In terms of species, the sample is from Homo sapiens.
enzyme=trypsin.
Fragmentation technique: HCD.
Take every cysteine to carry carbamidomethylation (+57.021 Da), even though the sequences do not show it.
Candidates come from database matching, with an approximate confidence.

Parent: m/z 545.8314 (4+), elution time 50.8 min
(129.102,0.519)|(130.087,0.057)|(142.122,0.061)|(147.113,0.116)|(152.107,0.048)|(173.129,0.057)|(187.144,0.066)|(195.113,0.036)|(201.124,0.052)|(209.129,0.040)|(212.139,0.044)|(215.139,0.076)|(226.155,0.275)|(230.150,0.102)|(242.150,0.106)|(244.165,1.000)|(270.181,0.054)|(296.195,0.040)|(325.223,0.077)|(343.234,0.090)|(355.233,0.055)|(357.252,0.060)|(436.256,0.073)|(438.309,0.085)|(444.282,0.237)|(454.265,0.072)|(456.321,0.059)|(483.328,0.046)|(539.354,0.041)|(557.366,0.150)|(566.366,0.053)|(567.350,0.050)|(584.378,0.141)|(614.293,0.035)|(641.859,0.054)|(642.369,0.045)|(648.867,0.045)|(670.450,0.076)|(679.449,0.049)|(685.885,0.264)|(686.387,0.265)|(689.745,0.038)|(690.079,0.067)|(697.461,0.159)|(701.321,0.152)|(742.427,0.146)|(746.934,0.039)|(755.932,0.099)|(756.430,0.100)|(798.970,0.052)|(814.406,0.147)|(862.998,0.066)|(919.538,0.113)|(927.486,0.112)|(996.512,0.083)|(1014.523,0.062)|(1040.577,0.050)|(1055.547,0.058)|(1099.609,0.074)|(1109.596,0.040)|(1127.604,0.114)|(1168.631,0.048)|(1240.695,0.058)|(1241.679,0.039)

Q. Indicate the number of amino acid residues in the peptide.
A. It contains 19 residues.

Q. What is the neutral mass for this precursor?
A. Taking the proton mass 1.00728 off the m/z and then multiplying by 4 gives 2179.296 Da.

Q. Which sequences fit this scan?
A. LTKLQILSLRDNDLISLPK
Assignment confidence: almost certain, 99%

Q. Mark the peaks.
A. 244.165 y2; 129.102 y1-H2O; 226.155 y2-H2O; 686.387 y12(2+) isotope; 685.885 y12(2+); 444.282 y4; 697.461 b6; 557.366 y5; 742.427 y13(2+); 584.378 b5; 147.113 y1; 919.538 y16(2+); 242.150 int(LQ); 230.150 int(TK); 756.430 b13(2+) isotope; 755.932 b13(2+); 343.234 b3; 438.309 b4-H2O; 325.223 b3-H2O; 670.450 y6; 215.139 b2; 690.079 y18(3+) isotope; 187.144 a2; 862.998 y15(2+); 357.252 y3; 456.321 b4; 173.129 int(LS-CO); 130.087 y1-NH3; 355.233 int(LQI); 270.181 y5-H2O(2+); 566.366 b5-H2O; 201.124 int(LS); 798.970 y14(2+); 567.350 b5-NH3; 679.449 b6-H2O; 483.328 int(KLQI); 642.369 y11(2+); 212.139 int(TK-H2O); 539.354 y5-H2O; 746.934 b13-H2O(2+); 689.745 y18(3+)

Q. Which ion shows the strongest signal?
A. m/z 244.165 represents y2, namely the last 2 residues (PK), charge 1+.

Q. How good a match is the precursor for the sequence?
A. The theoretical value, m/z 545.8308, yields a relative error of +1.1 ppm.

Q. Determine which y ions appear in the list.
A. y1, y2, y3, y4, y5, y6, y11, y12, y13, y14, y15, y16 and y18.

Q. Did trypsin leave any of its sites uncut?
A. Missed after K3 and R10; count 2.